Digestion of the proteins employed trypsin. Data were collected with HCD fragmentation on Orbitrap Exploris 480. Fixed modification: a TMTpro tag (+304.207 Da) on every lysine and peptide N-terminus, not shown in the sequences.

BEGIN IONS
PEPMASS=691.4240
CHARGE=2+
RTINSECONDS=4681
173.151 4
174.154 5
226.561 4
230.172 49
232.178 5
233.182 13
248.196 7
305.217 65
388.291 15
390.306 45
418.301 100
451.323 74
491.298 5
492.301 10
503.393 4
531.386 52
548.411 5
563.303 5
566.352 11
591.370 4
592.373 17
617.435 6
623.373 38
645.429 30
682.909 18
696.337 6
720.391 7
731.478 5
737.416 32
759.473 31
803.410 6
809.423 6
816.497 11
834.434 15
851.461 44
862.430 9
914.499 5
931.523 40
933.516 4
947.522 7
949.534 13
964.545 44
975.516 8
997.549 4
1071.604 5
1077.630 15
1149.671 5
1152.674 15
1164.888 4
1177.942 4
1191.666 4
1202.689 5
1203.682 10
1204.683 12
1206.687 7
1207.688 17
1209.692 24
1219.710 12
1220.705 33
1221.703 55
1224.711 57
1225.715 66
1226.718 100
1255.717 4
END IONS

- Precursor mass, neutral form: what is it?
  Taking the proton mass 1.00728 off the m/z and then multiplying by 2 gives 1380.833 Da.

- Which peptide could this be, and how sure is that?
  LLNNGDK
Probability correct: 0.99
Other contenders: none

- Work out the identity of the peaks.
  305.217 is cleaved tag | 390.306 is a1 | 418.301 is b1 | 451.323 is y1 | 503.393 is a2 | 531.386 is b2 | 566.352 is y2 | 617.435 is a3 | 623.373 is y3 | 645.429 is b3 | 682.909 is precursor-NH3^2+ | 720.391 is y4-NH3 | 731.478 is a4 | 737.416 is y4 | 759.473 is b4 | 816.497 is b5 | 834.434 is y5-NH3 | 851.461 is y5 | 914.499 is b6-NH3 | 931.523 is b6 | 947.522 is y6-NH3 | 964.545 is y6

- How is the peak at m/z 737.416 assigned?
  The peak at m/z 737.416 is the ion y4, which here means the last 4 residues (NGDK), charge 1+.